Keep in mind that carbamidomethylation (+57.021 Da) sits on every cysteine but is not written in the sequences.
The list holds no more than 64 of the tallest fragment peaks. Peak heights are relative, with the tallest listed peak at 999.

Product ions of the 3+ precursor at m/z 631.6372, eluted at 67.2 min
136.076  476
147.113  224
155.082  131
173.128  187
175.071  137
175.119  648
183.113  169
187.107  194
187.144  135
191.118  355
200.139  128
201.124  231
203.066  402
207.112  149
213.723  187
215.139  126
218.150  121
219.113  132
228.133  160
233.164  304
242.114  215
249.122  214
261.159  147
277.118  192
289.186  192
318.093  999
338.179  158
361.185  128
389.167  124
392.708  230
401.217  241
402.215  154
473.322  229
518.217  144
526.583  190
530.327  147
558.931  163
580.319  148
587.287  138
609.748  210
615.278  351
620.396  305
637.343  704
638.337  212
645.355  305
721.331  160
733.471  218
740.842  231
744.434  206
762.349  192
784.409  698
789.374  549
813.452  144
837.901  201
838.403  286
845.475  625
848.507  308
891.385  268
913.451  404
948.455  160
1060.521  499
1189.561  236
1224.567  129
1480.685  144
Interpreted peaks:
136.076	immonium Y
175.119	y1
191.118	a2
219.113	b2
242.114	int(PGS)
338.179	y2
392.708	y6^2+
526.583	y13^3+
558.931	y14^3+
580.319	y4
615.278	int(PPGSFE)
637.343	y5
740.842	y12^2+
784.409	y6
789.374	y13^2+
837.901	y14^2+
838.403	y14^2+ iso1
913.451	y7
1060.521	y8
1189.561	y9
1480.685	y12
Ranking:
- FAPPGSFEFEFGNKYR - confident
Calculated monoisotopic mass: 1891.8893 Da
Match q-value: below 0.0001
Measured neutral mass: 1891.890 Da
Residues the ladder does not order: F1-A2, G5-F7, N13-K14

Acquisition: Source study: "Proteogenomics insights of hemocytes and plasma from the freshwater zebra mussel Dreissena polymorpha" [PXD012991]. Organism: Dreissena polymorpha. Protease for the digest: trypsin. Source instrument: Q Exactive.